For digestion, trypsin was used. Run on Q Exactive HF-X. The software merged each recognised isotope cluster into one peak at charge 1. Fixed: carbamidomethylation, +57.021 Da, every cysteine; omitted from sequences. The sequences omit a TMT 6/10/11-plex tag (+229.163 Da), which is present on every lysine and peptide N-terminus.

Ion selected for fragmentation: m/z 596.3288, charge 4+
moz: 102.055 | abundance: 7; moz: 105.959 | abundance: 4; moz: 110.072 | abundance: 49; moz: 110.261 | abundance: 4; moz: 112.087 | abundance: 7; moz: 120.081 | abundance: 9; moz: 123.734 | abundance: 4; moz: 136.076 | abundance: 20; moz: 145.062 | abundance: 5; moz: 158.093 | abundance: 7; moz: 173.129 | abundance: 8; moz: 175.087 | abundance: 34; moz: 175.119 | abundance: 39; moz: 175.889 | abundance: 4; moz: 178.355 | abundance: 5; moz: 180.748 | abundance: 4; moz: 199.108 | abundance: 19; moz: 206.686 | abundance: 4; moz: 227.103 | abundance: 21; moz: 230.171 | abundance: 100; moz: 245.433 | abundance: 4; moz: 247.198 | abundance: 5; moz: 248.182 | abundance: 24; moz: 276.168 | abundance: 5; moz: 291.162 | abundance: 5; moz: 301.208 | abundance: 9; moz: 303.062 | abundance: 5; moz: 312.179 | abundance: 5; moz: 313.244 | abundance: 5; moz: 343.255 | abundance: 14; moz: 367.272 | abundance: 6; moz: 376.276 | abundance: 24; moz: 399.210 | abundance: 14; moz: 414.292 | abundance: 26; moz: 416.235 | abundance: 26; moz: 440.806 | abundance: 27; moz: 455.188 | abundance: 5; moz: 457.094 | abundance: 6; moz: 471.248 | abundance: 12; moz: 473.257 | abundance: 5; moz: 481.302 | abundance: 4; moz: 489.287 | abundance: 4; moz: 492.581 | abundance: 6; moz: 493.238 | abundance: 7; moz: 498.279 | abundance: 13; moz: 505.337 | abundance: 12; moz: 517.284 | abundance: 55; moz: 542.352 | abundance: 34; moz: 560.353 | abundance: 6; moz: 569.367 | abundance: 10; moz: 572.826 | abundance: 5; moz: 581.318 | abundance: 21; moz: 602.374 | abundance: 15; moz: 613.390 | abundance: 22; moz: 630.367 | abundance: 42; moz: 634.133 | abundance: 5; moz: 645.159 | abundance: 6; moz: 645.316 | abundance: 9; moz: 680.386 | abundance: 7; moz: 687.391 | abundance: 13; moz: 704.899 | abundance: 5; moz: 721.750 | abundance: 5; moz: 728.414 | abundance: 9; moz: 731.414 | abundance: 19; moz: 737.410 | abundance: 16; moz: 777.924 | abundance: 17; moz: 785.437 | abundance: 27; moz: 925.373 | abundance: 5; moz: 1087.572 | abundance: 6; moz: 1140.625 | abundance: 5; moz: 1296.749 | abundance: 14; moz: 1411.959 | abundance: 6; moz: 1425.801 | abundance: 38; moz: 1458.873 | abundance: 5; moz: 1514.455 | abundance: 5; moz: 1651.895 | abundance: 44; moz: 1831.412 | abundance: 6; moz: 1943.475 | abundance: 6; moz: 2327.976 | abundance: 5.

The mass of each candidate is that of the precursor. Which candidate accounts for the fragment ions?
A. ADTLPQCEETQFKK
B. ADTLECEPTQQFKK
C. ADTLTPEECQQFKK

C
The b and y ions that match come to 7 for A, 7 for B and 12 for C.

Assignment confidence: 99%
Peak labels: 230.171 cleaved tag | 517.284 b3+ | 1651.895 y9+ | 630.367 b4+ | 1425.801 y7+ | 440.806 y3++ | 416.235 b2+ | 376.276 y1+ | 731.414 b5+ | 777.924 y8++ | 602.374 a4+ | 1296.749 y6+ | 120.081 imm(F) | 301.208 b1+ | 102.055 imm(E) | 367.272 y2++ | 560.353 y5-NH3++ | 489.287 a3+